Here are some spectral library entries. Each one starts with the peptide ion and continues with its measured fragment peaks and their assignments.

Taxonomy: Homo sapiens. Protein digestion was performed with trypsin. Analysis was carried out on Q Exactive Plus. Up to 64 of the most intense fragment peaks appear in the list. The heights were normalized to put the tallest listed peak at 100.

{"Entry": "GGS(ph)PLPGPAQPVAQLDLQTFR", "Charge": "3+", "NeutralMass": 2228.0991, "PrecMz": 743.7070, "masses": [120.081,129.102,136.071,138.968,147.112,152.057,167.081,169.132,175.119,183.148,197.128,199.181,200.102,226.119,252.169,268.164,281.123,295.178,297.155,299.061,301.060,323.170,340.196,366.213,394.207,423.232,423.681,431.636,451.230,464.189,551.293,664.372,724.324,779.403,844.425,869.472,892.483,1020.544,1091.583,1287.701], "heights": [33,11,20,5,7,9,7,30,27,6,29,6,8,9,8,6,32,6,13,8,7,25,9,46,47,9,7,7,54,34,13,71,15,78,23,35,58,49,83,100], "annotation": ["F immonium","","","","","","","int. PV-CO","y1","","int. PV","","int. AQ","int. QP","","int. LPG","b4-H3PO4","","int. PAQ","","","int. PGPA","","","b5-H3PO4","y3","","","int. PGPAQ","","y4","y5","","y6","b10-H3PO4","y16^2","y7","y8","y9","y11"]}
Match confidence: 99%

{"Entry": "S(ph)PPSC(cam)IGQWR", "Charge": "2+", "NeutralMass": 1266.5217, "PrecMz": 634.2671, "masses": [120.081,127.086,129.102,136.063,139.086,147.112,155.081,157.098,159.091,167.081,173.128,175.118,185.092,197.129,201.122,215.138,216.096,224.102,227.066,236.138,243.133,264.133,289.021,307.031,312.153,351.166,361.195,368.202,373.181,387.223,403.051,428.249,446.976,472.249,476.156,502.239,511.280,528.790,536.293,536.750,541.757,546.278,550.767,576.272,584.310,585.278,592.821,629.330,636.337,642.829,659.360,679.855,755.878,779.906,819.387,856.458,888.416,906.421,924.496,943.492,985.464,1003.474,1056.581,1175.626], "heights": [7,5,16,33,36,5,7,13,10,22,12,16,8,3,9,25,4,4,7,6,14,68,7,16,7,6,7,6,7,9,3,6,5,3,4,14,7,7,11,12,10,32,32,10,7,19,4,7,7,7,22,18,15,16,21,9,7,100,14,28,41,77,16,16], "annotation": ["","","","","","","","int. PS-CO","W immonium","b2-H3PO4","","y1","int. PS","","","","","","","","","b3-H3PO4","","","","b4-H3PO4","y2","","","","","","","","","y8^2","","","","","y9-H2O^2","y4","y9^2","","","parent-H3PO4^2","","","","","y5","","","","y6","","y7-H2O","y7","","","y8-H2O","y8","",""]}
Match confidence: 99%

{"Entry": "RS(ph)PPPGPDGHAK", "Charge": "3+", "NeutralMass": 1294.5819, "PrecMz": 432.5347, "masses": [129.102,133.043,148.097,160.251,170.943,175.119,179.687,196.624,208.953,210.950,244.165,245.612,263.167,312.659,323.182,324.107,345.976,362.026,405.896,412.228,415.038,421.166,453.218,518.210,624.305,681.328], "heights": [36,13,55,9,11,10,9,12,53,67,14,75,16,17,100,16,13,69,11,26,16,12,11,26,37,45], "annotation": ["y1-H2O","","","","","","","","","","","","","y6^2","b3-H3PO4","b2","","","","y4","","","","b4","y6","y7"]}
Match confidence: 99%